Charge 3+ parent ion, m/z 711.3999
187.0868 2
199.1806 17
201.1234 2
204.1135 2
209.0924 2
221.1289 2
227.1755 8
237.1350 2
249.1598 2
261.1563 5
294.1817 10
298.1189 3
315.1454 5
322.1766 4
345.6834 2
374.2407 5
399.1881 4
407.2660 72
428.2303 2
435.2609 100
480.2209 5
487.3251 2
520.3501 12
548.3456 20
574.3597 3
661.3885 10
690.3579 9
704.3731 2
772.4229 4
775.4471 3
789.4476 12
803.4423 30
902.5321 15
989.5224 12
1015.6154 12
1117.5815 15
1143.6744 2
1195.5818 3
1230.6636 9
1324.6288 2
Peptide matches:
1. VHDQPLIWQLLQSSIINK	very high
Modified residues: none | Formula: C98H158N26O27 | Monoisotopic mass: 2131.1790 Da | Mass error: -0.5 ppm | Bonds covered: 13 of 17 | Source protein: Ribonucleases P/MRP protein subunit POP3 (POP3, P53833) | Organism: Saccharomyces cerevisiae | Measured neutral mass: 2131.178 Da | Residues whose order the peaks leave open: V1-H2, D3-Q4, P5-L6, N17-K18
Assignments:
* 237.1350 = b2
* 261.1563 = y2
* 345.6834 = b6^2+
* 374.2407 = y3
* 428.2303 = internal-IWQ
* 480.2209 = b4
* 487.3251 = y4
* 574.3597 = y5
* 661.3885 = y6
* 690.3579 = b6
* 772.4229 = y7-NH3
* 775.4471 = a7
* 789.4476 = y7
* 803.4423 = b7
* 902.5321 = y8
* 989.5224 = b8
* 1015.6154 = y9
* 1117.5815 = b9
* 1143.6744 = y10
* 1230.6636 = b10

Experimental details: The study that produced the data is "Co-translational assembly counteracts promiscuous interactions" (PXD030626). organism=Saccharomyces cerevisiae. Recorded for this sample: material: affinity pull-down eluate. The digestion used trypsin. Which instrument? Orbitrap Fusion Lumos. The software merged each recognised isotope cluster into one peak at charge 1.